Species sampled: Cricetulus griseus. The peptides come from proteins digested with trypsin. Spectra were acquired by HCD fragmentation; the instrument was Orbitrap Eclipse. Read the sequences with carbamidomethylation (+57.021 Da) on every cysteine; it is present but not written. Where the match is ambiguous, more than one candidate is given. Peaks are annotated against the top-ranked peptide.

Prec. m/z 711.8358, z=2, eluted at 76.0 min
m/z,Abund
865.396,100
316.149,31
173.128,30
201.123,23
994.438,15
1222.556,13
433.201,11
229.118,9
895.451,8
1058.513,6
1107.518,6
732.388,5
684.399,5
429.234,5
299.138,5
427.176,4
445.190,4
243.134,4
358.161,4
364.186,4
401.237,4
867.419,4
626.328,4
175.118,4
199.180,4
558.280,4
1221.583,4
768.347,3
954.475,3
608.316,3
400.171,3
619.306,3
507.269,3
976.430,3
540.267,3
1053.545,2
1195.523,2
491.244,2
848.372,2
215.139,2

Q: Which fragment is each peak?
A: [(175.118, "y1"), (507.269, "y4"), (608.316, "y5"), (768.347, "y6"), (865.396, "y7"), (433.201, "y7^2+"), (994.438, "y8"), (1107.518, "y9"), (1222.556, "y10"), (201.123, "b2"), (316.149, "b3"), (429.234, "b4"), (558.280, "b5"), (848.372, "y7-17"), (976.430, "y8-18"), (540.267, "b5-18"), (173.128, "a2"), (401.237, "a4"), (215.139, "int. LE-28"), (229.118, "int. LD"), (243.134, "int. LE"), (358.161, "int. DLE")]

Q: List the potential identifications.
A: SLDLEPCTGFQR
Confidence in the match: near certain